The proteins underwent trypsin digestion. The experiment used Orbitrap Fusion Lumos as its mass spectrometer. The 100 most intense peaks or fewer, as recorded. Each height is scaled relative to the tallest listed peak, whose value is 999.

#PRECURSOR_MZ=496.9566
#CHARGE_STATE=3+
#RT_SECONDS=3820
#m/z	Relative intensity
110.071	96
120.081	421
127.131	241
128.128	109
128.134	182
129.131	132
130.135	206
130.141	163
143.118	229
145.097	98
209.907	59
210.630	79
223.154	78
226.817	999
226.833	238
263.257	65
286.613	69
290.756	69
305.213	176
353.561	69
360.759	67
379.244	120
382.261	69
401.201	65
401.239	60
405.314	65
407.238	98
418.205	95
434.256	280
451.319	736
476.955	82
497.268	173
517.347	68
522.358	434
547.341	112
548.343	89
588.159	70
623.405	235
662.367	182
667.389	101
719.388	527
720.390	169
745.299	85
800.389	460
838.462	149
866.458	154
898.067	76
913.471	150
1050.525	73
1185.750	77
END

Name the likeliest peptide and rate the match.
[+304.2071]-ELDGFTAK[+304.2071]
Match confidence: high

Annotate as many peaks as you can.
immonium F 120.081
reporter ion 127.131
reporter ion 128.128
reporter ion 128.134
reporter ion 129.131
reporter ion 130.135
reporter ion 130.141
whole tag 305.213
b(1) 434.256
y(1) 451.319
y(2) 522.358
b(2) 547.341
y(3) 623.405
b(3) 662.367
b(4) 719.388
b(4) 13C 720.390
a(5) 838.462
b(5) 866.458

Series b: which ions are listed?
b1, b2, b3, b4 and b5.

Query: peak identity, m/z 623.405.
m/z 623.405 represents y(3), namely the last 3 residues (TAK), charge 1+.